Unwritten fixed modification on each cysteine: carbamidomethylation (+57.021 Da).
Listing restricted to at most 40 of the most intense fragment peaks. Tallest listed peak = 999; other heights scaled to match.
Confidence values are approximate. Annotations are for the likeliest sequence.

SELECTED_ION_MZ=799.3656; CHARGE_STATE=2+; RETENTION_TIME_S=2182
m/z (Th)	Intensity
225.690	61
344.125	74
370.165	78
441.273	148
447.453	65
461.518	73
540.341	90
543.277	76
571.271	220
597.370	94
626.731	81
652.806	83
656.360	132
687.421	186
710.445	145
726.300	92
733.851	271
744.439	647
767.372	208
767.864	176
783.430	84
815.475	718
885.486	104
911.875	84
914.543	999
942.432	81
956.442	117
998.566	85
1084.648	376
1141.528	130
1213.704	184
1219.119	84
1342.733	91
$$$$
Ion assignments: 344.125 -> b3 | 571.271 -> y10(2+) | 733.851 -> y13(2+) | 767.372 -> precursor-CH4SO(2+) | 956.442 -> y8 | 1141.528 -> y10
Peptide: MPDLNAFDLESAM(+15.99)K
Chance of being right: 90%
Calculated monoisotopic mass: 1596.7164 Da | Explained intensity: 17% | Protein match: Large ribosomal subunit protein uL11 (rplK, A0A0D8FX04) | Position in protein: 114-127 | Taxon: Ferrimicrobium acidiphilum | Precursor neutral mass: 1596.717 Da | Order taken from the database: P2-D3, N5-A6, F7-K14
Probably co-isolated: AAIEEGIVAGGGTALLR (2+, m/z 799.45): 687.421 -> y7 | 744.439 -> y8 | 783.430 -> b8 | 815.475 -> y9 | 914.543 -> y10 | 1213.704 -> y13

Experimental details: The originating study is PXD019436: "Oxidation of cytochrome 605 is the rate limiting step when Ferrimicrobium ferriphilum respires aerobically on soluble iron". The sample was obtained from Ferrimicrobium acidiphilum DSM 19497. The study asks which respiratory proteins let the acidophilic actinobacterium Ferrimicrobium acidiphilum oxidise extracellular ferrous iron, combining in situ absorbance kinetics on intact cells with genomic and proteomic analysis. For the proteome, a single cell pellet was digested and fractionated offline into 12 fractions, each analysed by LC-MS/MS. Protein cleavage by trypsin. Spectra were acquired by HCD fragmentation; the instrument was Orbitrap Fusion.